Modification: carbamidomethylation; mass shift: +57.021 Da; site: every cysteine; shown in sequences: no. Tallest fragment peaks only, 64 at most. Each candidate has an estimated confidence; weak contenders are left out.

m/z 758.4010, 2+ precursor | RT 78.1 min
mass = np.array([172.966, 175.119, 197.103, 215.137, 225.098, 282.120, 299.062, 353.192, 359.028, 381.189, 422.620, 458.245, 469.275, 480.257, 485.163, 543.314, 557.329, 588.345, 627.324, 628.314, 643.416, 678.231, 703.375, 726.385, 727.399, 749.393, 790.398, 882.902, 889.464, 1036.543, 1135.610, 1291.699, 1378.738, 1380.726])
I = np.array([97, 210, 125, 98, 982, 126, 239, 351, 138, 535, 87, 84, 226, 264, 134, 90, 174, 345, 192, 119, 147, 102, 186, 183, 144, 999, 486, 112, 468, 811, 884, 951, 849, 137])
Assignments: 175.119 y1+, 588.345 y5+, 703.375 y6+, 790.398 y7+, 1036.543 y9+, 1135.610 y10+, 1291.699 y12+, 1378.738 y13+, 225.098 b2+, 282.120 b3+, 381.189 b4+, 480.257 b5+, 627.324 b6+, 197.103 a2+, 353.192 a4+, 749.393 precursor-H2O++
Likeliest peptide: HSGVVFVSDVQVSR
Confidence: high
Chemical formula: C66H106N20O21
Theoretical neutral mass: 1514.7841 Da
Explained intensity: 75%
Bonds covered: 10 of 13
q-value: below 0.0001
Protein match: Nitrogen regulatory protein P-II (aq_862, O67025)
Residues: 89-102
Taxon: Aquifex aeolicus
Neutral mass: 1514.787 Da

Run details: Source organism: Aquifex aeolicus. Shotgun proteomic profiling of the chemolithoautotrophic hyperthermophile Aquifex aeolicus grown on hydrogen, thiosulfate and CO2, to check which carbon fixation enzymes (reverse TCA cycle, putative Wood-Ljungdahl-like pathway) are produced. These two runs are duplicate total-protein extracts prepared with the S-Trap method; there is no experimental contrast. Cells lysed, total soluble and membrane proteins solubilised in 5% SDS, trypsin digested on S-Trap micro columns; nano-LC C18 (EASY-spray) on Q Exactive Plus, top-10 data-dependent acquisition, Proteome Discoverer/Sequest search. Sample details: strain: VF5; material: cells; medium: SME mineral medium with thiosulfate under H2/CO2; time: late exponential phase; extract: total protein extract (5% SDS), S-Trap digestion. Digestion enzyme: trypsin. Fragmented by HCD.